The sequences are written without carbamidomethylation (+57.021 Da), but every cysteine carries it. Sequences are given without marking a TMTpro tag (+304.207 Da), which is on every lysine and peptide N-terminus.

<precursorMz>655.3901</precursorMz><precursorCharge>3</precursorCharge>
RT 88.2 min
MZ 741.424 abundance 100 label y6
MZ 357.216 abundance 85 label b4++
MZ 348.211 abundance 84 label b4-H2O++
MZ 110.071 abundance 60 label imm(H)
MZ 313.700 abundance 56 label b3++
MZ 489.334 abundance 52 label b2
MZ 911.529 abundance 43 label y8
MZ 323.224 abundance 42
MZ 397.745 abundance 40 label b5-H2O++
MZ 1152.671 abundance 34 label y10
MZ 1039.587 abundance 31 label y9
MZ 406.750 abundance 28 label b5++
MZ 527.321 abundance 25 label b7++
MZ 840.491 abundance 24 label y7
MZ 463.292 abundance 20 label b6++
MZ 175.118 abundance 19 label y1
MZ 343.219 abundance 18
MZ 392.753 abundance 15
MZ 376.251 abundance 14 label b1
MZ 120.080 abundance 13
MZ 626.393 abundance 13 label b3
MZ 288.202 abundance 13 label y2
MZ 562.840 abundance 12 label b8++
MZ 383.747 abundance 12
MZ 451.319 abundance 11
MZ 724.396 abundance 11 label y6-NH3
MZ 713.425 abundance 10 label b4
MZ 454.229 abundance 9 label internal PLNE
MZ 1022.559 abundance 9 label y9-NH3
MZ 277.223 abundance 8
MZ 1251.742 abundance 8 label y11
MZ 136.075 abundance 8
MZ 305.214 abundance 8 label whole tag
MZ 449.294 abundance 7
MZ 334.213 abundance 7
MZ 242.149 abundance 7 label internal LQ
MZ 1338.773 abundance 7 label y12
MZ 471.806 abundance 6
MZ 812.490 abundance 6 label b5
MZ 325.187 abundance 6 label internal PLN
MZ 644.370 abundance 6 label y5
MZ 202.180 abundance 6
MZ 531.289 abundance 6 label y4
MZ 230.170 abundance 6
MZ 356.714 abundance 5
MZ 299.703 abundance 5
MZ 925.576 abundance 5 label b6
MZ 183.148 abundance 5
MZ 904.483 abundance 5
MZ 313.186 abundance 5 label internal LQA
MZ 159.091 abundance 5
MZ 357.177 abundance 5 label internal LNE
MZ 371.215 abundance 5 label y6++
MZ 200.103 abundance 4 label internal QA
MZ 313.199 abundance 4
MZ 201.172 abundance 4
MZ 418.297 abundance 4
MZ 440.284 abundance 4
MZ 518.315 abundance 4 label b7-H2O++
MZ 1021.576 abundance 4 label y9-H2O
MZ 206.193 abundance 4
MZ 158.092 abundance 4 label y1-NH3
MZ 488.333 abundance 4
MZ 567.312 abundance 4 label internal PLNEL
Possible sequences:
1) ALHSVLQAVPLNELR, probability 0.99
Molecular formula: C82[13C]7H151N23[15N]2O24
Calculated monoisotopic mass: 1963.1539 Da
Error: -2.8 ppm
Bond coverage: 13 of 14
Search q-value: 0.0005
Protein match: 26S proteasome non-ATPase regulatory subunit 5 (PSMD5, Q16401)
Precursor neutral mass: 1963.148 Da
Stretches of unproven order: N12-E13

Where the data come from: Organism: Homo sapiens. The digesting enzyme was trypsin. These are HCD spectra acquired on Orbitrap Exploris 480.